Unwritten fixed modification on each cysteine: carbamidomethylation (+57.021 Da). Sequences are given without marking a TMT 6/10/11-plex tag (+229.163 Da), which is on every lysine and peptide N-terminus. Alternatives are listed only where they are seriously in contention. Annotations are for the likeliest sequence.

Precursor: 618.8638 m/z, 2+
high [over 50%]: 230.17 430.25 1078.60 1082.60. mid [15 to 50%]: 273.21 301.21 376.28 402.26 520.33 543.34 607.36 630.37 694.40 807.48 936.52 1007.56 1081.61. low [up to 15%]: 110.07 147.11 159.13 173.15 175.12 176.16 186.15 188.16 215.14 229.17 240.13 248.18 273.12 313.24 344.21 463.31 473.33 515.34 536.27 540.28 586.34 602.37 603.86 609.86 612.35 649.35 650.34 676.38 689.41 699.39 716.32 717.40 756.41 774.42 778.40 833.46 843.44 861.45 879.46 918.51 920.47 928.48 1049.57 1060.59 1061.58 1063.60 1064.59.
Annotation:
230.17: cleaved tag
273.21: a1
301.21: b1
376.28: y1
402.26: a2
430.25: b2
463.31: y2
515.34: a3
520.33: y3
543.34: b3
602.37: a4
607.36: y4
609.86: parent-H2O++
612.35: b4-H2O
630.37: b4
676.38: y5-H2O
689.41: a5
694.40: y5
699.39: b5-H2O
717.40: b5
756.41: b6-H2O
774.42: b6
807.48: y6
833.46: a7
843.44: b7-H2O
861.45: b7
918.51: y7-H2O
936.52: y7
Top hit: AEISSGSK
P(correct): 99%
Also possible: n/a
Modifications: only the fixed ones | Molecular formula: C47[13C]8H95N11[15N]2O18 | Mass error: +0.3 ppm | Matched intensity: 64% | Backbone bonds with an ion: 7 of 7 | Protein match: Adenylate kinase 2 (Ak2, Q9U915) | Measured neutral mass: 1235.713 Da | Stretches of unproven order: none

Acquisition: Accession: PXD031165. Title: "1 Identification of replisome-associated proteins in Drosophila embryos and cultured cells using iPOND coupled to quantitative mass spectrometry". The sample was sourced from Drosophila melanogaster. The protease here was trypsin. How were the ions fragmented? By HCD.